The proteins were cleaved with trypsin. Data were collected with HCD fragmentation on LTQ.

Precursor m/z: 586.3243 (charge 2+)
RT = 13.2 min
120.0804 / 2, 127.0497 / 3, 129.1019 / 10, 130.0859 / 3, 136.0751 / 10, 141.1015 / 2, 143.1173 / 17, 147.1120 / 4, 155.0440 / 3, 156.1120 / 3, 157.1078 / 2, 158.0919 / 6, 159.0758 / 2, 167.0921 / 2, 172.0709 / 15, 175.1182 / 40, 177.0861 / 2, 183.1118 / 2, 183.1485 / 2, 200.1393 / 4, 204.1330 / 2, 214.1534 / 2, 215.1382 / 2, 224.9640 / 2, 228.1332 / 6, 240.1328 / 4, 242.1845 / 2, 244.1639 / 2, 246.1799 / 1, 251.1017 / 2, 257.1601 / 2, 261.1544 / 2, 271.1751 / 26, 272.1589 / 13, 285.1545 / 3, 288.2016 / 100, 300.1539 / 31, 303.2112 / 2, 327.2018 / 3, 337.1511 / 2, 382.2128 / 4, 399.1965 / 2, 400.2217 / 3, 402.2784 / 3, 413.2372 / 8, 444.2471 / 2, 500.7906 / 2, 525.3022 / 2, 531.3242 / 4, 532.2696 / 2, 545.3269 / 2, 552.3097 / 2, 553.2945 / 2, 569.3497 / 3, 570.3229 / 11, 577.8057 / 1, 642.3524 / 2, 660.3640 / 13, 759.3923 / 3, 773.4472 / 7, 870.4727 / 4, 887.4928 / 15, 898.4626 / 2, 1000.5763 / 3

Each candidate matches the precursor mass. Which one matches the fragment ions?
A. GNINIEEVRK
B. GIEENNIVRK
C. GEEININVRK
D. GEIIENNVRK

Option A: GNINIEEVRK.

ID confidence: confident, 99%
Fragment ions: y1-H2O at 129.1019; y1-NH3 at 130.0859; y1 at 147.1120; b2-NH3 at 155.0440; b2 at 172.0709; a3 at 257.1601; b3 at 285.1545; y2 at 303.2112; b4 at 399.1965; y3 at 402.2784; y7^2+ at 444.2471; y8^2+ at 500.7906; y4 at 531.3242; prec-NH3^2+ at 577.8057; y5-H2O at 642.3524; y5 at 660.3640; y6 at 773.4472; y7 at 887.4928; y8 at 1000.5763